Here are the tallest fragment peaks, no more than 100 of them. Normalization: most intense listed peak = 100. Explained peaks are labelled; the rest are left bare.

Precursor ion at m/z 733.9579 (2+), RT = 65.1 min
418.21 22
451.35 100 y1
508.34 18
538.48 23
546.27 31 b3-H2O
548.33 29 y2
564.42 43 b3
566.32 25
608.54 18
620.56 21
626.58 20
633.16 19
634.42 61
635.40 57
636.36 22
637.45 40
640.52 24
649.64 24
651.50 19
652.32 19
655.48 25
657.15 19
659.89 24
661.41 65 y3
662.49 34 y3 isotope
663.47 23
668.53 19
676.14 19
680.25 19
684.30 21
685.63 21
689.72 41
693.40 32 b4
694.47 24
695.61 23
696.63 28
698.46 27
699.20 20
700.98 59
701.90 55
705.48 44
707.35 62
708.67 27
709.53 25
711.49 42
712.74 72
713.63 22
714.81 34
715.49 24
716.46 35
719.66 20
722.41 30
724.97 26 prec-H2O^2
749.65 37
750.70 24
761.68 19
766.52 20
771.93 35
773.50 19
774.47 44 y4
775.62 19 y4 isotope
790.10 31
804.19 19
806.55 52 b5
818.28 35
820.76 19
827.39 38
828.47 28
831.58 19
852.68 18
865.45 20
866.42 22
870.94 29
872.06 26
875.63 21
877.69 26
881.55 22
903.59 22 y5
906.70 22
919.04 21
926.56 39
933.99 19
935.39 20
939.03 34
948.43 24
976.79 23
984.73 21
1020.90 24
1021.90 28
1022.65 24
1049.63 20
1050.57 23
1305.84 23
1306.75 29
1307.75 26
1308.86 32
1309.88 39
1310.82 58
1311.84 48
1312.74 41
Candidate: [TMTpro]-GTTELLPK[TMTpro]
Match confidence: likely
Alternative assignments: [TMTpro]-LQDLELK[TMTpro] [unlikely]
The evidence is split between these peptides.
Measured neutral mass: 1465.901 Da

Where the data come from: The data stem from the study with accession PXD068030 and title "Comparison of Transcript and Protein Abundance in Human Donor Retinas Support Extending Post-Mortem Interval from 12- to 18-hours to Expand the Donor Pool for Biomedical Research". Species sampled: Homo sapiens. Recorded for this sample: material: retina (macular punch inferior to fovea); mixed in multiplex: post-mortem interval 12 h and 18 h, 7 donors; fraction: high pH fraction 29% acetonitrile. The sample was digested using trypsin. Measured on Orbitrap Eclipse (CID). Expect fragment mass errors of up to 0.5 m/z.